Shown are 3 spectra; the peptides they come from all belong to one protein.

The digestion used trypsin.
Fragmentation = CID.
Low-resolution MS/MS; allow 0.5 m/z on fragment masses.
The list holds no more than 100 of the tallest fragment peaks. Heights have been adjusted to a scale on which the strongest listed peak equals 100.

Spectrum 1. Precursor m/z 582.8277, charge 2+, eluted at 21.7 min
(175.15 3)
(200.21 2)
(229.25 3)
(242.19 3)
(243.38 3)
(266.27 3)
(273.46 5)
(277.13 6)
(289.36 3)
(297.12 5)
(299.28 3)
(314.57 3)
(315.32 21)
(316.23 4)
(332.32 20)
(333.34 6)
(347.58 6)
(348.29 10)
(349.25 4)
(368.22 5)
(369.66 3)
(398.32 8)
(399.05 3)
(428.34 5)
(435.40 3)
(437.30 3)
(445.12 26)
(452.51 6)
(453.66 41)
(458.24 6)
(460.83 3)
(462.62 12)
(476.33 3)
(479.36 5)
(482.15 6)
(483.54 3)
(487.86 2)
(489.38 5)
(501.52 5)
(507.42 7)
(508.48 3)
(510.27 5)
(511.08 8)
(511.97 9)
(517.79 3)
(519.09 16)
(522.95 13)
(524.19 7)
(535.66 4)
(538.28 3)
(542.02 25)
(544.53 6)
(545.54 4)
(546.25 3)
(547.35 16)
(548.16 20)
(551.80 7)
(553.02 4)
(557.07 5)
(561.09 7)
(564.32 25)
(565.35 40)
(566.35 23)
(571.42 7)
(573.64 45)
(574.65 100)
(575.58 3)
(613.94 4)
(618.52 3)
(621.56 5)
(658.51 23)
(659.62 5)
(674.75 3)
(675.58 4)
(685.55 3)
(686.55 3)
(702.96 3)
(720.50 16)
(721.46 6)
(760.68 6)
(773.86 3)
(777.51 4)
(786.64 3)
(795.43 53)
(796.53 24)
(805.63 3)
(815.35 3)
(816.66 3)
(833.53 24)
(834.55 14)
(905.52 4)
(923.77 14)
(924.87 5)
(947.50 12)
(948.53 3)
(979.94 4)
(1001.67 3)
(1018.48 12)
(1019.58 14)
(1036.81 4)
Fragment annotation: y3 +NAK 332.32, y4 +L 445.12, y5 +V 544.53, y6 +N 658.51, y7 +H 795.43, y7²⁺ 398.32, y8 +Q 923.77, y8²⁺ 462.62, y9²⁺ +I 519.09, y10²⁺ +G 547.35, b3 +AGI 242.19, b5 +QH 507.42, b7 +NV 720.50, b8 +L 833.53, b9 +N 947.50, b10 +A 1018.48, y2-H2O 200.21, y3-NH3 315.32, y4-NH3 428.34, y9-NH3 1019.58, b5-H2O 489.38, b10-NH3 1001.67, p-H2O²⁺ 573.64, b5 iso1 508.48, y6 iso1 659.62, b7 iso1 721.46, y7 iso1 796.53, b8 iso1 834.55, y8 iso1 924.87, b9 iso1 948.53
Match: AGIQHNVLNAK
Conf.: confident
Other possibilities: none found

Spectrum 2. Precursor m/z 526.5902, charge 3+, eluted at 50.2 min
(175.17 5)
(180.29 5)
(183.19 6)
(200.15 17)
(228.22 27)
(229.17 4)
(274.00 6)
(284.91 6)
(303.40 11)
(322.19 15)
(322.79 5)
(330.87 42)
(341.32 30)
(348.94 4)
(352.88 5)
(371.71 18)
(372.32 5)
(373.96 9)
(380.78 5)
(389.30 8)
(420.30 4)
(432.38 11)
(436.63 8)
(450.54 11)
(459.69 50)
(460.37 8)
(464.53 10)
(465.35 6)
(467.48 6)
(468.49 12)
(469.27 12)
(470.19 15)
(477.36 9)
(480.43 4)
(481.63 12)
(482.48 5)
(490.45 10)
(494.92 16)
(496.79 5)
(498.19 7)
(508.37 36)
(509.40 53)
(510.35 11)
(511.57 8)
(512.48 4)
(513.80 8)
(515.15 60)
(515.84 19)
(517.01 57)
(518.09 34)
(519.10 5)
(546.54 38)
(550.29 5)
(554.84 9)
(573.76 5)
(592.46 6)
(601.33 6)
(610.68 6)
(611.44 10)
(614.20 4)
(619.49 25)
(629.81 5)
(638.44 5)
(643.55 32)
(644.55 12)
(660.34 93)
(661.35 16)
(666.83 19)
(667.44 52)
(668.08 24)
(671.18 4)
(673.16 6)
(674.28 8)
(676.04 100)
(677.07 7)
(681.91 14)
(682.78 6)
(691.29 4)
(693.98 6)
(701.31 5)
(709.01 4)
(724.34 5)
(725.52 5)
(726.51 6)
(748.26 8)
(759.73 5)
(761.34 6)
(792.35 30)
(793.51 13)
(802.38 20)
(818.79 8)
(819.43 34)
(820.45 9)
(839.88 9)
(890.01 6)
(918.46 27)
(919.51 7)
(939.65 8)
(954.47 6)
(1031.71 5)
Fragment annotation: y1 +R 175.17, y3 +EQ 432.38, y5 +NN 660.34, y5²⁺ 330.87, y9²⁺ 554.84, y10²⁺ +E 619.49, y11²⁺ +L 676.04, b2 +NL 228.22, b3 +L 341.32, b4 +E 470.19, b6 +YD 748.26, b7 +A 819.43, b8 +V 918.46, b8²⁺ 459.69, b9²⁺ +N 517.01, b11²⁺ +NE 638.44, a2 200.15, y5 iso1 661.35, b7 iso1 820.45, b8 iso1 919.51
Match: NLLEYDAVNNEQR
Conf.: confident
Other possibilities: none found

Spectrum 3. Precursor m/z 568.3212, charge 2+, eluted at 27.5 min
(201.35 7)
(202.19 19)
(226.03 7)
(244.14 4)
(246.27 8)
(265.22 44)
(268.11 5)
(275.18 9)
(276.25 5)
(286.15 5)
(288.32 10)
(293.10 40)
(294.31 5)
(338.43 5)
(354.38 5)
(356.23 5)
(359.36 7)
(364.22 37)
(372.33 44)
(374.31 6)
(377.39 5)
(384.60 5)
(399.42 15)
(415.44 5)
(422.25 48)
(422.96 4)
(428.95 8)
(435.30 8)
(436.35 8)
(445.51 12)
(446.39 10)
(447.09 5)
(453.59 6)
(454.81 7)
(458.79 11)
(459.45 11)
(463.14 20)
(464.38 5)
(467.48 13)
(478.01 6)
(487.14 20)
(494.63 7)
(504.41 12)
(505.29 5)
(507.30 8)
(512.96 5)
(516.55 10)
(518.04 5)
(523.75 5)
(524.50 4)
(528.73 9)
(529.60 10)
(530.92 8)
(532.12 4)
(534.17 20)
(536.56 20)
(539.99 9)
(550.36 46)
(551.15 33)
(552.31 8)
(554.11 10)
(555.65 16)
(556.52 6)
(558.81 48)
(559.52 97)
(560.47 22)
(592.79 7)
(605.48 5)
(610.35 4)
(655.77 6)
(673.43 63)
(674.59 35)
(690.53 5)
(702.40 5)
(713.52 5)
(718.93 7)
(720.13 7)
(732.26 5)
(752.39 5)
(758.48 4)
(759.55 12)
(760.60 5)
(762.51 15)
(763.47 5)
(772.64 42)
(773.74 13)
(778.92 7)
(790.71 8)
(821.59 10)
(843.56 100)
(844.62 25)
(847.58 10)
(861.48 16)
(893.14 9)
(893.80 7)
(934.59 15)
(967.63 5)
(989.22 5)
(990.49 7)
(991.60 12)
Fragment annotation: y3 +VKK 374.31, y6 +VEA 673.43, y7 +V 772.64, y8 +A 843.56, y8²⁺ 422.25, b2 +YE 293.10, b3 +A 364.22, b4 +V 463.14, b7 +VEA 762.51, b8 +V 861.48, a2 265.22, a4 435.30, b2-H2O or y2 275.18, p-H2O²⁺ 559.52, y6 iso1 674.59, b7 iso1 763.47, y7 iso1 773.74, y8 iso1 844.62
Match: YEAVVEAVKK
Conf.: confident
Other possibilities: none found

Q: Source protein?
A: Protein translocase subunit SecA (secA, A0A1M5ZS08, Butyrivibrio fibrisolvens).

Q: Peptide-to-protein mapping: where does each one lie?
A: YEAVVEAVKK (435-444), AGIQHNVLNAK (472-482), NLLEYDAVNNEQR (615-627).

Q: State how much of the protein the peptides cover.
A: The sequence coverage is 34 of 858 residues, equal to 4%.